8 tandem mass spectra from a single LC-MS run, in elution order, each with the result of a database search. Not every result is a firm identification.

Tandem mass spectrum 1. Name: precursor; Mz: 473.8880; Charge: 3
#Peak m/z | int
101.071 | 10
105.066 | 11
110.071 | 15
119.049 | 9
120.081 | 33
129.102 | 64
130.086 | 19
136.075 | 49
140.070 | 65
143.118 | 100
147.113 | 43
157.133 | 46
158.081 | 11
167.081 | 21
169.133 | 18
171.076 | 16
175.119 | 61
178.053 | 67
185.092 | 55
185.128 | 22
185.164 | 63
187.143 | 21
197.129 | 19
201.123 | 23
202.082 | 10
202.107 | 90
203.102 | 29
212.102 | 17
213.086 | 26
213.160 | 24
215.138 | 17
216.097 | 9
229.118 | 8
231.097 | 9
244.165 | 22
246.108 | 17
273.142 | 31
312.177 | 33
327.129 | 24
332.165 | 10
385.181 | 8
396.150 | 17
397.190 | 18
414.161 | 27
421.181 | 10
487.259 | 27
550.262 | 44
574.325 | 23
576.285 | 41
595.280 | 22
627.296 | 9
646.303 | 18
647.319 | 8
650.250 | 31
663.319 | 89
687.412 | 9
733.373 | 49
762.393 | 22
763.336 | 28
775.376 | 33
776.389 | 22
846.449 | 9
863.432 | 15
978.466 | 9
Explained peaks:
- 110.071: H immonium
- 136.075: Y immonium
- 175.119: y1
- 203.102: a2
- 213.086: b2-H2O
- 231.097: b2
- 312.177: y2
- 327.129: internal PNN[+0.9840]
- 332.165: y5++
- 397.190: y10+++
- 414.161: internal PNN[+0.9840]S
- 576.285: y4
- 595.280: y10++
- 646.303: y5-NH3
- 663.319: y5
- 863.432: y7
- 978.466: y8
Top hit: ETPNN[+0.9840]SISTYHR (0.80); else ETPN[+0.9840]NSISTYHR (0.15)
These differ only in where the modification sits.

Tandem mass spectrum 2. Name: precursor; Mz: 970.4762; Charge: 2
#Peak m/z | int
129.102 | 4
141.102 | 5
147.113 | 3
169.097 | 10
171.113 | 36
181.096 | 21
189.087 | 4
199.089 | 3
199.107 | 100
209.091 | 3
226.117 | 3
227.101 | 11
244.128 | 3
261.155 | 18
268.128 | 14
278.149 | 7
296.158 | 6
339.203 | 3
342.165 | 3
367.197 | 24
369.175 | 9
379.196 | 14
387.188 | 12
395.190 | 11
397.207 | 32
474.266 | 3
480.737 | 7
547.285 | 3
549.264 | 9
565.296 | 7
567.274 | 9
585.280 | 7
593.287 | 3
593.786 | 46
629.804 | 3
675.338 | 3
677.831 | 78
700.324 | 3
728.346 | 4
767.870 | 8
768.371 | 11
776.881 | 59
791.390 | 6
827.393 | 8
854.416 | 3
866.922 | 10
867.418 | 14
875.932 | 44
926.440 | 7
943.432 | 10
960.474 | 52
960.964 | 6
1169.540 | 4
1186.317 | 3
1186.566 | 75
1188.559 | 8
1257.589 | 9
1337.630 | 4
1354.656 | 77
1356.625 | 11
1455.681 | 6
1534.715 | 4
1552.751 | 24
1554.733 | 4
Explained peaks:
- 129.102: y1-H2O
- 141.102: internal PA-CO
- 147.113: y1
- 169.097: internal PA
- 171.113: internal TP-CO
- 181.096: internal TP-H2O
- 189.087: b2
- 199.107: internal TP
- 209.091: internal PE-H2O
- 227.101: internal PE
- 244.128: y2-NH3
- 261.155: y2
- 268.128: b3-H2O
- 278.149: internal PTP-H2O
- 296.158: internal PTP
- 367.197: internal PTPA
- 369.175: b4-H2O
- 387.188: b4
- 395.190: internal PAPE
- 397.207: internal TPTP
- 474.266: y4
- 480.737: y9++
- 565.296: internal PTPTPA
- 567.274: b6-H2O
- 585.280: b6
- 593.287: internal PTPAPE
- 593.786: y11++
- 675.338: y6
- 677.831: y13++
- 728.346: y14++
- 767.870: y15-H2O++
- 768.371: y15-NH3++
- 776.881: y15++
- 827.393: y16++
- 866.922: y17-H2O++
- 867.418: y17-NH3++
- 875.932: y17++
- 943.432: y9-NH3
- 960.474: y9
- 960.964: prec-H2O++
- 1169.540: y11-NH3
- 1186.566: y11
- 1257.589: y12
- 1337.630: y13-NH3
- 1354.656: y13
- 1552.751: y15
Top hit: STPTPTPAPEPSTNSNVNK selected as M+1 (0.99)
Bonds covered: 12 of 18
Residues whose order the peaks leave open: S1-T2, P9-E10, P11-T13, N14-S15, N16-V17

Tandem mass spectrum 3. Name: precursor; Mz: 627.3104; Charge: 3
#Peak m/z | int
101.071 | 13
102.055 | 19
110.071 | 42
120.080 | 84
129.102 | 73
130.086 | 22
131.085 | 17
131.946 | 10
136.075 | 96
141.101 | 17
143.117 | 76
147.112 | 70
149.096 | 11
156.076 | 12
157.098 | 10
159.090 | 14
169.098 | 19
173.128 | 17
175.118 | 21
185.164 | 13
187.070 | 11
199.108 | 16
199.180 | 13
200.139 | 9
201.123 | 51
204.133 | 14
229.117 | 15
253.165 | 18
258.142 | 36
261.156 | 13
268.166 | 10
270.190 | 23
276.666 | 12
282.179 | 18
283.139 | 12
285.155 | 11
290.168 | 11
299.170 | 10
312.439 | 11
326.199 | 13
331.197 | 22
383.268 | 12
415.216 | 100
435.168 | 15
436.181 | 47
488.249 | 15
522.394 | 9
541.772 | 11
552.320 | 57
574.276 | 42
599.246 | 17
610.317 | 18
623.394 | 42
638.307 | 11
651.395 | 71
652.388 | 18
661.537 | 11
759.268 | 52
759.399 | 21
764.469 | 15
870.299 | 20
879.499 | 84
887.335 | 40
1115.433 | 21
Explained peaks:
- 101.071: Q immonium
- 102.055: E immonium
- 129.102: y1-H2O
- 130.086: y1-NH3
- 136.075: Y immonium
- 147.112: y1
- 175.118: b3-H2O++
- 201.123: internal ID-CO
- 229.117: internal ID
- 253.165: b2-NH3
- 258.142: y2-H2O
- 270.190: b2
- 276.666: b5++
- 283.139: internal PGQ
- 285.155: internal GQV
- 326.199: b6++
- 435.168: y6-H2O++
- 436.181: y3
- 552.320: b5
- 599.246: y4
- 610.317: internal PGQVID
- 623.394: a6
- 651.395: b6
- 759.268: y5
- 764.469: b7
- 870.299: y6-NH3
- 879.499: b8
- 887.335: y6
- 1115.433: y8
Top hit: LRPGQVIDIQC[+57.0215]YC[+57.0215]EK selected as M+1 (0.99)
Bonds covered: 10 of 14
Residues whose order the peaks leave open: L1-R2, P3-Q5, C13-E14

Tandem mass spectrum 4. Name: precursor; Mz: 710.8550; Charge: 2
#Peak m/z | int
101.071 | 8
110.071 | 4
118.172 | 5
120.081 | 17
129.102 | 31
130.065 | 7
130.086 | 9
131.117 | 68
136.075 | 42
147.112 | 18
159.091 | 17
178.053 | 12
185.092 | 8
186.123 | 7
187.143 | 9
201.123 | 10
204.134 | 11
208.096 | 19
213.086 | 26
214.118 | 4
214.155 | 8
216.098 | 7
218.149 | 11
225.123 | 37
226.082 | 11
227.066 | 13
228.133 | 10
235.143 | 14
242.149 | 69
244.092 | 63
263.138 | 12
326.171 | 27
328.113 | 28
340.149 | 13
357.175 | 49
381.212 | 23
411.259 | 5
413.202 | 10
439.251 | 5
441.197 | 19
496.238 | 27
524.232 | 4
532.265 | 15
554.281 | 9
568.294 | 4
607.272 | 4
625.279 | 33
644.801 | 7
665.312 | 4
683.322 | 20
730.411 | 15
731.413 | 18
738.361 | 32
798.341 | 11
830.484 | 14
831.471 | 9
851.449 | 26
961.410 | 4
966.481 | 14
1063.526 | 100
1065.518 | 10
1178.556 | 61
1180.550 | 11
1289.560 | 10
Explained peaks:
- 101.071: Q immonium
- 129.102: y1-H2O
- 130.086: y1-NH3
- 136.075: Y immonium
- 147.112: y1
- 185.092: internal DP-CO
- 201.123: y2-NH3
- 213.086: internal DP
- 214.155: a2
- 216.098: internal QD-CO
- 218.149: y2
- 225.123: b2-NH3
- 242.149: b2
- 244.092: internal QD
- 326.171: internal PDI
- 328.113: internal DPD
- 340.149: b3-NH3
- 357.175: b3
- 381.212: y3
- 439.251: internal PDII
- 441.197: internal DPDI
- 496.238: y4
- 532.265: y9++
- 568.294: internal PDIIE
- 607.272: y5-H2O
- 625.279: y5
- 644.801: y11-H2O++
- 665.312: b6-NH3
- 683.322: internal PDIIED
- 738.361: y6
- 851.449: y7
- 966.481: y8
- 1063.526: y9
- 1178.556: y10
Top hit: IQDPDIIEDYAK selected as M+1 (0.99)
Bonds covered: 10 of 11
Residues whose order the peaks leave open: I1-Q2

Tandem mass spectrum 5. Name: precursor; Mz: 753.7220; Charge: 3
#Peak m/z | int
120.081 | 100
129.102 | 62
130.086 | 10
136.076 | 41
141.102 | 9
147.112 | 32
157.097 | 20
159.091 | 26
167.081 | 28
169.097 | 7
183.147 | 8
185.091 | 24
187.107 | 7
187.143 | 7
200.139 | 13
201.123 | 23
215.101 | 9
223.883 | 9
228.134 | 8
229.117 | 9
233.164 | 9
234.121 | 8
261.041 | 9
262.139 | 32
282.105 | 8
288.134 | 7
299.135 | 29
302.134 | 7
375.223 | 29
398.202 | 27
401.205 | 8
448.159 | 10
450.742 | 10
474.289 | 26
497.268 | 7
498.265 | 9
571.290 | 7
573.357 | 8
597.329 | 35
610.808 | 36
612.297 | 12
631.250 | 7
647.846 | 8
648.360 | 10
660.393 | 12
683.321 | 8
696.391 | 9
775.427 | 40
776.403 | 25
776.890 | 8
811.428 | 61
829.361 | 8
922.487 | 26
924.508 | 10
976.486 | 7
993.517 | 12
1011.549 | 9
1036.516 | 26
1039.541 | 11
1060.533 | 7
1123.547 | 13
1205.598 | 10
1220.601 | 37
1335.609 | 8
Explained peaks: none
Top hit: unassigned

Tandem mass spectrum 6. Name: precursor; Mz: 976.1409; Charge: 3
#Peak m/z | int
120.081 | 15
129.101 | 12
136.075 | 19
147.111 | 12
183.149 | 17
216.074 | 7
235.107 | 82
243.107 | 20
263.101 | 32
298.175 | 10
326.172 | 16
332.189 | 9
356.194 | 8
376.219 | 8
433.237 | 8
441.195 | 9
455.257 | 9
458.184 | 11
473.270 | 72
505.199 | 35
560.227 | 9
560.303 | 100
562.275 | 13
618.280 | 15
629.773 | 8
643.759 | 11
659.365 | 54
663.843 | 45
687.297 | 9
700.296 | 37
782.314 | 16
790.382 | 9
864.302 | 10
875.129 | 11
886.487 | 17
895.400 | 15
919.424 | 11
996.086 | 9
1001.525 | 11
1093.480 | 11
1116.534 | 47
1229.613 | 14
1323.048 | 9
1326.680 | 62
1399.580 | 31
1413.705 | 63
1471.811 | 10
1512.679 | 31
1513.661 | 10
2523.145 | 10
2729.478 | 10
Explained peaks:
- 120.081: F immonium
- 129.101: y1-H2O
- 147.111: y1
- 235.107: a2
- 243.107: internal NQ
- 263.101: b2
- 298.175: internal ISP
- 376.219: y3
- 441.195: internal PIDD
- 455.257: y4-H2O
- 458.184: internal IDDN
- 473.270: y4
- 505.199: b4
- 560.303: y5
- 618.280: b5
- 643.759: b10++
- 659.365: y6
- 663.843: y12++
- 700.296: b11++
- 886.487: y8
- 1001.525: y9
- 1116.534: y10
- 1229.613: y11
- 1326.680: y12
- 1399.580: b11
- 1413.705: y13
- 1512.679: b12
Top hit: DFNQLC[+57.0215]QEHNIISPIDDNLVSPTQK selected as M+1 (0.99)
Bonds covered: 16 of 24
Residues whose order the peaks leave open: D1-F2, N3-Q4, C6-N10, N18-L19, T23-Q24

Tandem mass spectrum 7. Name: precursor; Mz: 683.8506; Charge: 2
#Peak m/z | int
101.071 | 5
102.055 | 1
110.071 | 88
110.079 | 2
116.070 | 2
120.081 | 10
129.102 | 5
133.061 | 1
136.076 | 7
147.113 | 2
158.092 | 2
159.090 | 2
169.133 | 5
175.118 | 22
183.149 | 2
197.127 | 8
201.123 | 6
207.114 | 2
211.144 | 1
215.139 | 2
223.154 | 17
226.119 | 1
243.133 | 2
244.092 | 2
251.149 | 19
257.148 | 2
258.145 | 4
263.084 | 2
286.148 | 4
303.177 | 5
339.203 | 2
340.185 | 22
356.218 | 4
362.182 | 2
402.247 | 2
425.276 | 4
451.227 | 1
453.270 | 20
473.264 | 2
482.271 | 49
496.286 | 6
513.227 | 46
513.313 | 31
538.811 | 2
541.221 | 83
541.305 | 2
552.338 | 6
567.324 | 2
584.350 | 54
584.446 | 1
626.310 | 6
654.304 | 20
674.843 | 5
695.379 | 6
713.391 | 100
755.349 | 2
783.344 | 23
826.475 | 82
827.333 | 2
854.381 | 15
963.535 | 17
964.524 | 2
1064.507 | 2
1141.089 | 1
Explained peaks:
- 101.071: Q immonium
- 102.055: E immonium
- 110.071: H immonium
- 120.081: F immonium
- 158.092: y1-NH3
- 175.118: y1
- 183.149: internal PI-CO
- 211.144: internal PI
- 215.139: internal LE-CO
- 223.154: internal LH-CO
- 243.133: internal LE
- 251.149: internal LH
- 263.084: a2
- 286.148: y2-NH3
- 303.177: y2
- 339.203: internal PIQ
- 451.227: internal HLEA
- 473.264: y8-H2O++
- 482.271: y8++
- 496.286: y4-NH3
- 513.227: a4
- 513.313: y4
- 538.811: y9++
- 541.221: b4
- 567.324: y5-NH3
- 584.350: y5
- 626.310: a5
- 654.304: b5
- 674.843: prec-H2O++
- 695.379: y6-H2O
- 713.391: y6
- 755.349: a6
- 783.344: b6
- 826.475: y7
- 854.381: b7
- 963.535: y8
Top hit: C[+39.9949]FLHLEAPIQR (0.75)

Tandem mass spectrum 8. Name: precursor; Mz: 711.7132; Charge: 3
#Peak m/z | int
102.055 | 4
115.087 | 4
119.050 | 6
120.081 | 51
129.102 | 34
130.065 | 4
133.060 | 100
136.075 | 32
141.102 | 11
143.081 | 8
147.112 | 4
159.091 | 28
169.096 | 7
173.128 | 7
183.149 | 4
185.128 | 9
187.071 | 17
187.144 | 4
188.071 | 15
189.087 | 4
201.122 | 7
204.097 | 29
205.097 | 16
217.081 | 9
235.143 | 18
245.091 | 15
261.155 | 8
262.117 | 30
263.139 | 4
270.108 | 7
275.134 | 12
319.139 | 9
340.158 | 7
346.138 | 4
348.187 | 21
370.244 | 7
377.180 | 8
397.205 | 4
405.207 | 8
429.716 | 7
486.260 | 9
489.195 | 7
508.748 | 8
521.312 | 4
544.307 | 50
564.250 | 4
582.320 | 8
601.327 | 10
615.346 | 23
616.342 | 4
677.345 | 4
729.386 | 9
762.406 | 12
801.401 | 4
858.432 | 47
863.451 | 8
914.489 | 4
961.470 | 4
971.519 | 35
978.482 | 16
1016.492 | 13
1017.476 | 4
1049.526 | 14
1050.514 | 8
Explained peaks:
- 102.055: E immonium
- 120.081: F immonium
- 129.102: y1-H2O
- 141.102: b2-H2O++
- 147.112: y1
- 261.155: y2
- 348.187: y3
- 370.244: b3
- 397.205: internal LAPD
- 429.716: b7++
- 486.260: b8++
- 489.195: internal PDFE
- 544.307: y5
- 582.320: b5
- 615.346: y6
- 677.345: b12-H2O++
- 729.386: b6
- 762.406: y7
- 858.432: b7
- 863.451: y8
- 961.470: y9-NH3
- 971.519: b8
- 978.482: y9
- 1049.526: y10
Top hit: [+57.0215]-KLAPDFEILADTFAPVSNK (0.50); else K[+57.0215]LAPDFEILADTFAPVSNK (0.10)
These differ only in where the modification sits.

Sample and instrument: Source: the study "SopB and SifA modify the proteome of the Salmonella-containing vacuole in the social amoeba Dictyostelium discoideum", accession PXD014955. Organisms in this study: Dictyostelium discoideum and Salmonella enterica subsp. enterica serovar Typhimurium str. 14028S. The study asks how the Salmonella Typhimurium effectors SopB and SifA remodel the Salmonella-containing vacuole in the amoeba Dictyostelium discoideum. Fractions enriched in the vacuoles were isolated from amoebae infected with wild-type, sopB or sifA bacteria and analysed by gel-fractionated shotgun proteomics. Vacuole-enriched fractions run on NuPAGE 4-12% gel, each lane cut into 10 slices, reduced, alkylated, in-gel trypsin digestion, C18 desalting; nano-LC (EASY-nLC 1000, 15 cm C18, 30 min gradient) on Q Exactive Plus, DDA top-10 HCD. Sample conditions: fraction: gel slice 7. Digestion enzyme: trypsin. Ion dissociation was performed by HCD.